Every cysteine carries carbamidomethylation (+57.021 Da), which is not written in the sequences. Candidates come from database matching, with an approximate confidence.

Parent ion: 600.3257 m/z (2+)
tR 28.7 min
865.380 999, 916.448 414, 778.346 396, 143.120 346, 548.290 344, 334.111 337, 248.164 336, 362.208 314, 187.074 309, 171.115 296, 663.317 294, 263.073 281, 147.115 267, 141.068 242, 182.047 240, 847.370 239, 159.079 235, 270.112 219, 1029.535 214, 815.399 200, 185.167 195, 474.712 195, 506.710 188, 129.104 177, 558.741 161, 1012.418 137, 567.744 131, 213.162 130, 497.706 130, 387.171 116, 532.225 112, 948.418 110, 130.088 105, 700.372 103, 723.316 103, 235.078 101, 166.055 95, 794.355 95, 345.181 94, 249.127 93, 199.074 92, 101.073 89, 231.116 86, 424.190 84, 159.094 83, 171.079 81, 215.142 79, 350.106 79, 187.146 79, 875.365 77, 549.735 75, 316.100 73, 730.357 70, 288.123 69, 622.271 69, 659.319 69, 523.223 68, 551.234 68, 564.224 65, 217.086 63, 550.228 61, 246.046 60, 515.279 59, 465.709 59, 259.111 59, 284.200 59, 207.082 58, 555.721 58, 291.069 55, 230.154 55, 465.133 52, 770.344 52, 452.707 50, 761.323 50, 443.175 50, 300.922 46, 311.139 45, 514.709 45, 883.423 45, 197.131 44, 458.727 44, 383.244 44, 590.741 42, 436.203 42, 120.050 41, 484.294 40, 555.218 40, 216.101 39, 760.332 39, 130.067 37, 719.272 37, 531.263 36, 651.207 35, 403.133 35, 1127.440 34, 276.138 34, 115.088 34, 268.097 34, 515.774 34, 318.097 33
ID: AVITDSETHVK [confident]
Modifications: none
Error: +14.6 ppm
Share of listed intensity explained: 19%
Bonds covered: 7 of 10
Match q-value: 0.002
Measured neutral mass: 1198.637 Da
Termini: one end was not made by the enzyme
Peak annotations: 129.104 [y1-H2O], 130.088 [y1-NH3], 143.120 [a2], 147.115 [y1], 171.115 [b2], 284.200 [b3], 383.244 [y3], 458.727 [y8^2], 484.294 [y4], 700.372 [y6], 815.399 [y7], 916.448 [y8], 1029.535 [y9]

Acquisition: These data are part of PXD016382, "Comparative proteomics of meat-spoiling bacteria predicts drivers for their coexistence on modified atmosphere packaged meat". Sample details: material: bacterial cells; medium: meat simulation medium; time: exponential growth phase. Proteolytic enzyme: trypsin. Data were collected with HCD fragmentation on Q Exactive HF-X.